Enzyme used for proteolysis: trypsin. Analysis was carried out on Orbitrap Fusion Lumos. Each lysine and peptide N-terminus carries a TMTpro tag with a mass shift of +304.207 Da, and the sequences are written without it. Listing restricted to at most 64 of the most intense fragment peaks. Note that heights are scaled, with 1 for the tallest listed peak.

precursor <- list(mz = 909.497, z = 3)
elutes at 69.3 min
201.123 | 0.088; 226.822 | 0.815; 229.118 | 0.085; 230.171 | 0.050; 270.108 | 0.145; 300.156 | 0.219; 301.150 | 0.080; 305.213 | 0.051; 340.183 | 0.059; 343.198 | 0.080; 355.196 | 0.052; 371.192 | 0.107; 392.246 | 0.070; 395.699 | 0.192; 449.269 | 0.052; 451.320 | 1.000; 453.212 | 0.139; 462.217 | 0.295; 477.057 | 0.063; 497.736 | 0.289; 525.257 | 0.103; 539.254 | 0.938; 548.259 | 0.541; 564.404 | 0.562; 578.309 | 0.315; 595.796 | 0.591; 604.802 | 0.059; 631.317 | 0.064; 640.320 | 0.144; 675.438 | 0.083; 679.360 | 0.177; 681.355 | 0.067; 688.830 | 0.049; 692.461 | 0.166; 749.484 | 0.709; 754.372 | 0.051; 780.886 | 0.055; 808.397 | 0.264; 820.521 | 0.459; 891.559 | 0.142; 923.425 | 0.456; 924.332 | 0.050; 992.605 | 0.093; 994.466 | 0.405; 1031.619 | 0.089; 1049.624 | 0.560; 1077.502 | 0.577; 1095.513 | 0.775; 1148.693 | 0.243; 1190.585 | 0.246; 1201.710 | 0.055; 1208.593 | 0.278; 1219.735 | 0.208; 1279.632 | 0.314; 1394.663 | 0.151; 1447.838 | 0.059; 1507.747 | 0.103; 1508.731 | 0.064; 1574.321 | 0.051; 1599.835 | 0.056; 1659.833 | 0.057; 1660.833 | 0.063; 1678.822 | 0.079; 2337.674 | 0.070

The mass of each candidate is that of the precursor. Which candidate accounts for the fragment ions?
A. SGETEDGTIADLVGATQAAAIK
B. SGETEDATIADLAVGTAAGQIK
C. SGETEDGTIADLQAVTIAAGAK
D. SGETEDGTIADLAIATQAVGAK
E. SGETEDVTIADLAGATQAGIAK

Selected: B, SGETEDATIADLAVGTAAGQIK.

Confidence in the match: 99%
Peak identities: [(201.12, "int. DL-CO"), (229.12, "int. DL"), (300.16, "int. IAD"), (301.15, "int. GTAA"), (305.21, "intact tag"), (371.19, "int. ADLA"), (392.25, "b1"), (449.27, "b2"), (451.32, "y1"), (564.40, "y2"), (578.31, "b3"), (675.44, "y3-NH3"), (679.36, "b4"), (692.46, "y3"), (749.48, "y4"), (808.40, "b5"), (820.52, "y5"), (891.56, "y6"), (923.43, "b6"), (992.61, "y7"), (994.47, "b7"), (1031.62, "y8-H2O"), (1049.62, "y8"), (1077.50, "b8-H2O"), (1095.51, "b8"), (1148.69, "y9"), (1190.59, "b9-H2O"), (1201.71, "y10-H2O"), (1208.59, "b9"), (1219.74, "y10"), (1279.63, "b10"), (1394.66, "b11"), (1447.84, "y12"), (1507.75, "b12"), (1659.83, "b14-H2O"), (1660.83, "b14-H2O 13C")]